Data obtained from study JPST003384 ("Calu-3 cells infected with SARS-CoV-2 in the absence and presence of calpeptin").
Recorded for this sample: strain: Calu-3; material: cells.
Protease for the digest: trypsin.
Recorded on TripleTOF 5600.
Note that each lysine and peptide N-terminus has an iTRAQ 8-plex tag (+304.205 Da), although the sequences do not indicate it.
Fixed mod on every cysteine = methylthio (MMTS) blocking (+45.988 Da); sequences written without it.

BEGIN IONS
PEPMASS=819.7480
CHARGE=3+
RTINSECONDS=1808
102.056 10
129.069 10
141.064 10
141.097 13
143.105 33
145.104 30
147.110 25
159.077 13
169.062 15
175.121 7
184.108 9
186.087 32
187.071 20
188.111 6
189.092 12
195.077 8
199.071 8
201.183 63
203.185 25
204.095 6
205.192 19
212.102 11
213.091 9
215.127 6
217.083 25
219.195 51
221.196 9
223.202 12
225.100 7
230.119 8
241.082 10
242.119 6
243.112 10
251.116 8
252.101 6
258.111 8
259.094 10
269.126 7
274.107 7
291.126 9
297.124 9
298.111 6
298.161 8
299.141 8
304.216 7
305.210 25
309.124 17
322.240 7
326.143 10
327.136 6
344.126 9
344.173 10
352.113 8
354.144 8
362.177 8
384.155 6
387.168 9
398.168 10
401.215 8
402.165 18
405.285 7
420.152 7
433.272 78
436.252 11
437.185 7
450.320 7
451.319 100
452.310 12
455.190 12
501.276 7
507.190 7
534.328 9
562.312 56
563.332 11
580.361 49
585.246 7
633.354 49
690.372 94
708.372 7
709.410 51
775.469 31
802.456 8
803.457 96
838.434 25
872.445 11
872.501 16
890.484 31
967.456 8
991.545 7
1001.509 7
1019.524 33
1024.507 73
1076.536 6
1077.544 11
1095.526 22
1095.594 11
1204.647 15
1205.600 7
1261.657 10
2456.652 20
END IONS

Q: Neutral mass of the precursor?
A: The value is 2456.222 Da, the product of (m/z − 1.00728) and 3.

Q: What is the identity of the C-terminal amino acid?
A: It is lysine (K).

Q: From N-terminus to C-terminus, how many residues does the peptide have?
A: The peptide is 18 residues long.

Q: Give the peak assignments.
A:
y1 +K	451.319
y2 +E	580.361
y3 +E	709.410
y4 +E	838.434
y6 +GE	1024.507
y7 +A	1095.526
b1 +Q	433.272
b2 +E	562.312
b3 +A	633.354
b4 +G	690.372
b5 +I	803.457
b6 +S	890.484
b7 +E	1019.524
b8 +G	1076.536
b10 +QG	1261.657
y2-NH3	563.332
y7-H2O	1077.544
b7-H2O	1001.509
a2	534.328
int GT-H2O	141.064
int GT	159.077
int EG-H2O	169.062
int GQ	186.087
int EG	187.071
int SE-H2O	199.071
int SE	217.083
int EE-H2O	241.082
int EAG	258.111
int EE	259.094
immonium E	102.056
whole tag	305.210

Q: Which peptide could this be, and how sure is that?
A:
1) QEAGISEGQGTAGEEEEK	99%

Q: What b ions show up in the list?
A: b1, b2, b3, b4, b5, b6, b7, b8 and b10.

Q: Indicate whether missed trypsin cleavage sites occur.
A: No missed cleavages.